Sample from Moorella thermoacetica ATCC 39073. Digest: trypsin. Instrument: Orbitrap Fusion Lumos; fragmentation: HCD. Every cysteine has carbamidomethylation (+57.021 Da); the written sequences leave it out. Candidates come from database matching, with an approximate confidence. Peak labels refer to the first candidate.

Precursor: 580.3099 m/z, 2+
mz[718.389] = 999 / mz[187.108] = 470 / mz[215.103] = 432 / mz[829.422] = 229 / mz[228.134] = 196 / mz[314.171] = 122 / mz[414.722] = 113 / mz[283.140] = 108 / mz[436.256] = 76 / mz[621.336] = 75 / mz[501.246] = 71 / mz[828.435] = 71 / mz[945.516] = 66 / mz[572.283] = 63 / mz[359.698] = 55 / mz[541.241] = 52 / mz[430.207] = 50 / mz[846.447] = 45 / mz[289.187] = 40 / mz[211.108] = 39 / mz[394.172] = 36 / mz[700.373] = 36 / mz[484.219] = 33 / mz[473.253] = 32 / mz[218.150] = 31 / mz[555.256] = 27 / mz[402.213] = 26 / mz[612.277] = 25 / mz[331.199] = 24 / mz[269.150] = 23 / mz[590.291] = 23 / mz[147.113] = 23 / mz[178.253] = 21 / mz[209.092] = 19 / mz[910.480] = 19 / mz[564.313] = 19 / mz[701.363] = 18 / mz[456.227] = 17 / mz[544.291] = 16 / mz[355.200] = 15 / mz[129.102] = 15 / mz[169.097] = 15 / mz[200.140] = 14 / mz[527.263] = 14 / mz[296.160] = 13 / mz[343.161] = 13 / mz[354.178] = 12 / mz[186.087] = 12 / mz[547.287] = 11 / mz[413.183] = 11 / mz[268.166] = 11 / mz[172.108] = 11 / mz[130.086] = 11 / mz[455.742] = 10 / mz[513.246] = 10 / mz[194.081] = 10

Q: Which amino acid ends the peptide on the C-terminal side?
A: That is lysine (K).

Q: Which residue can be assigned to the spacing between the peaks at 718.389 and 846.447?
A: The spacing comes out at 128.058. That corresponds to glutamine (Q), residue mass 128.059.

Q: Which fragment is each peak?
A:
  129.102 y1-H2O
  130.086 y1-NH3
  147.113 y1
  186.087 internal-GQ
  187.108 a2
  200.140 y2-H2O
  215.103 b2
  218.150 y2
  228.134 internal-VQ
  283.140 internal-QPG
  289.187 y3
  296.160 b3-H2O
  314.171 b3
  359.698 y7 2+
  430.207 internal-PGQF
  436.256 y4
  501.246 internal-PGQFA
  547.287 y5-NH3
  564.313 y5
  572.283 internal-PGQFAA
  621.336 y6
  701.363 y7-NH3
  718.389 y7
  829.422 y8-NH3
  846.447 y8
  945.516 y9

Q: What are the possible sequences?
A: DVVQPGQFAAK [0.99]

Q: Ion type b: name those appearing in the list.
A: b2 and b3.

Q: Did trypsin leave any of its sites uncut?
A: None.

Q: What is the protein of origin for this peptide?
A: Phosphate propanoyltransferase (Moth_1181, Q2RJ94), residues 39 to 49; it is shared, with other genes numbering 1.